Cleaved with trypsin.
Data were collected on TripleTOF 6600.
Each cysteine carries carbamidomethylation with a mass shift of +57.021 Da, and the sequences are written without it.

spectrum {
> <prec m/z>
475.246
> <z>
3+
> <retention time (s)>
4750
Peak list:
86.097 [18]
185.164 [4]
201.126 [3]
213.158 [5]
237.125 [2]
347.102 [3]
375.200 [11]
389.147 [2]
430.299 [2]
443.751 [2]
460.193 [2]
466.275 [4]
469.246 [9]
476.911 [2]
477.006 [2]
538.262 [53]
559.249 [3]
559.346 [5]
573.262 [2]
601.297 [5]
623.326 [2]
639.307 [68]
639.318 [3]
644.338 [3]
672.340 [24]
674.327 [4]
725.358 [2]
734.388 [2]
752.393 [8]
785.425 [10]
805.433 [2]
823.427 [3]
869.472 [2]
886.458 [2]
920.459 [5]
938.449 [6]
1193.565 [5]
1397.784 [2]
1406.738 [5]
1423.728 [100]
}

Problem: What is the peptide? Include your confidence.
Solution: LVLCDALTYAER, 99%

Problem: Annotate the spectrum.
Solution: 86.097 imm(L/I) | 185.164 a2 | 213.158 b2 | 347.102 internal CDA | 375.200 y3 | 389.147 internal LCD | 469.246 prec-H2O^3 | 538.262 y4 | 601.297 b5 | 639.307 y5 | 644.338 a6 | 672.340 b6 | 734.388 y6-H2O | 752.393 y6 | 785.425 b7 | 805.433 y7-H2O | 823.427 y7 | 886.458 b8 | 920.459 y8-H2O | 938.449 y8 | 1193.565 y10-H2O | 1423.728 prec